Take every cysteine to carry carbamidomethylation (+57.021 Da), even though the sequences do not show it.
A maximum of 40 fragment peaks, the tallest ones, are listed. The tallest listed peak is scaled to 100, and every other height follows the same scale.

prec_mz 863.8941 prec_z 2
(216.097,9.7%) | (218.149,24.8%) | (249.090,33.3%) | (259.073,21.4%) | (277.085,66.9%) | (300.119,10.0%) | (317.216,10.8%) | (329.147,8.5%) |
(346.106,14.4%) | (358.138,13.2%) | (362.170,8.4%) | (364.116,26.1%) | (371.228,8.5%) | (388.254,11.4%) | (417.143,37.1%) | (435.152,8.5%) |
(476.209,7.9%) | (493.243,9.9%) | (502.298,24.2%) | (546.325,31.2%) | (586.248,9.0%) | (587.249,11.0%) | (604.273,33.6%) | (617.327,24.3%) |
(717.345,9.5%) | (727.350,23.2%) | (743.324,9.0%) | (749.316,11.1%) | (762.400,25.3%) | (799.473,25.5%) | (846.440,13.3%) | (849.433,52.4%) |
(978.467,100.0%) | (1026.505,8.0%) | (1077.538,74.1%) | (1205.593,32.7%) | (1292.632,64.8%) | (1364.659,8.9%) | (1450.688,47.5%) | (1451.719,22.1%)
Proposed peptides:
1) M(ox)ESASQVESSEGTAVAK (99%)
Monoisotopic mass: 1725.7727 Da; Matched intensity: 75%; Cleavages seen: 12 of 16; Taxon: Bdellovibrio bacteriovorus; Neutral mass: 1725.774 Da
Interpreted peaks:
218.149: y2
317.216: y3
388.254: y4
546.325: y6
762.400: y8
849.433: y9
978.467: y10
1077.538: y11
1205.593: y12
1292.632: y13
1450.688: y15
277.085: b2
364.116: b3
435.152: b4
749.316: b7
371.228: y4-NH3
717.345: y15-NH3++
259.073: b2-H2O
300.119: b3-CH4SO
346.106: b3-H2O
417.143: b4-H2O
586.248: b6-CH4SO
249.090: a2
216.097: internal SQ

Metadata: Conditions of this sample: organism: Bdellovibrio bacteriovorus; material: cells; extract: whole cell extract; method: Q Exactive, HCD, 120 min gradient. The digest was prepared with trypsin. Fragmentation: HCD.